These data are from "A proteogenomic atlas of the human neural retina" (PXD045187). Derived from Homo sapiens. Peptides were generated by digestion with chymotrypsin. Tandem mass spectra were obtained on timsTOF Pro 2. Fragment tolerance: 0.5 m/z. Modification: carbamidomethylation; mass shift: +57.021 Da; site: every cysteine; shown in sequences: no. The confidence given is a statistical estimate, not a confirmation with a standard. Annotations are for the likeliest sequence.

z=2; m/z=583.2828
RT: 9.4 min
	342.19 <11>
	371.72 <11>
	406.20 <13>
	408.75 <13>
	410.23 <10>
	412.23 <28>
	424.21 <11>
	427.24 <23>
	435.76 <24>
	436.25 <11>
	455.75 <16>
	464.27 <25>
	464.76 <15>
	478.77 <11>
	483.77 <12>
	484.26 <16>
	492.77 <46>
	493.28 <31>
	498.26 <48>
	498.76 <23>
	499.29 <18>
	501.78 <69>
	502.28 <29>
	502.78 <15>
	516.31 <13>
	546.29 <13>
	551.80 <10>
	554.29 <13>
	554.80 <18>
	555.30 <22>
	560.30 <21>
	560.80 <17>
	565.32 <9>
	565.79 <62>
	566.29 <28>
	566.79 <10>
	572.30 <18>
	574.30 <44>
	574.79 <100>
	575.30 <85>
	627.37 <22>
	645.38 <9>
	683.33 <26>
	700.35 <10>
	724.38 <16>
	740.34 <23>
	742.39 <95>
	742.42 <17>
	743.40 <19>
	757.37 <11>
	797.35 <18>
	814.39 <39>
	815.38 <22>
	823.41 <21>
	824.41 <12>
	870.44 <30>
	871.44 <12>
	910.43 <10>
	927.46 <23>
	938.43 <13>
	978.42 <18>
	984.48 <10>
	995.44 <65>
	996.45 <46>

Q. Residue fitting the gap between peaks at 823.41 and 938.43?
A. The distance between the peaks is 115.02, which fits the residue mass of aspartate (D), 115.03.

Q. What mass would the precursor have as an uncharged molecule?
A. Using (m/z − 1.00728) × 2, the mass is 1164.551 Da.

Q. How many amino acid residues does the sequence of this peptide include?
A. Peptide length = 11 residues.

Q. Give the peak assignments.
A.
406.20 → y4-H2O
412.23 → y7++
424.21 → y4
492.77 → b10++
498.26 → y9++
554.80 → y10++
574.30 → precursor-H2O++
627.37 → b6
724.38 → b7-H2O
742.39 → b7
823.41 → y7
824.41 → y7 isotope
870.44 → b8
871.44 → b8 isotope
910.43 → b9-NH3
927.46 → b9
938.43 → y8
978.42 → y9-NH3
984.48 → b10
995.44 → y9
996.45 → y9 isotope

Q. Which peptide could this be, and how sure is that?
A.
- GLGDRKDQGGY (confidence 0.99)